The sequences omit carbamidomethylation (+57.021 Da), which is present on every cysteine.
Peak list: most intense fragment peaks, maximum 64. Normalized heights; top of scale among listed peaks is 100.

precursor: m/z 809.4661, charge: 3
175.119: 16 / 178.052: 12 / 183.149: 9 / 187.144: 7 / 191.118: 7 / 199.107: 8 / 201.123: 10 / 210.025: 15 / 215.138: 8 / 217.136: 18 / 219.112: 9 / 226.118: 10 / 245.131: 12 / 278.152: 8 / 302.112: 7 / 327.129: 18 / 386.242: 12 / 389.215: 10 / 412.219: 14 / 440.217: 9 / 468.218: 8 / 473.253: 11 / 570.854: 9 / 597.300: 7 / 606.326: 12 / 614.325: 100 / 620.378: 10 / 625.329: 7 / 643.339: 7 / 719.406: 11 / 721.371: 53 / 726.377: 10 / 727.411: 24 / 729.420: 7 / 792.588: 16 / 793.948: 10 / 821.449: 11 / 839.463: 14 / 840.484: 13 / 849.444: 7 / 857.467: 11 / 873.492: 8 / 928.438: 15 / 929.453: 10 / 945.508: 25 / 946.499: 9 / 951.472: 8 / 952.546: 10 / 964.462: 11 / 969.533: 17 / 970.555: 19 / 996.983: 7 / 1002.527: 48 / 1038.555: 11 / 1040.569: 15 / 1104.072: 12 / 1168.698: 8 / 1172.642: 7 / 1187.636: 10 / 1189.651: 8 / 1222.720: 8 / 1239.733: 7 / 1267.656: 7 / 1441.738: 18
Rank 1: KLALKTIDWVAFAEIIPQNQK
Match confidence: probable, 90%
Modifications: none
Molecular formula: C114H184N28O30
Error: +1.3 ppm
Share of listed intensity explained: 29%
Bonds covered: 8 of 20
Species: Homo sapiens
Peak identities:
  614.325 y5
  727.411 y6
  969.533 y8
  1040.569 y9
  840.484 y7
  793.948 b14 2+
  389.215 y3
  620.378 b11 2+
  1187.636 y10
  1168.698 b10
  1222.720 b11-NH3
  468.218 int(PQNQ)
  729.420 b13 2+
  597.300 y5-NH3
  1239.733 b11

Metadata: The study covers Homo sapiens and Mus musculus. Enzymatic digestion was performed using trypsin. Source instrument: Q Exactive.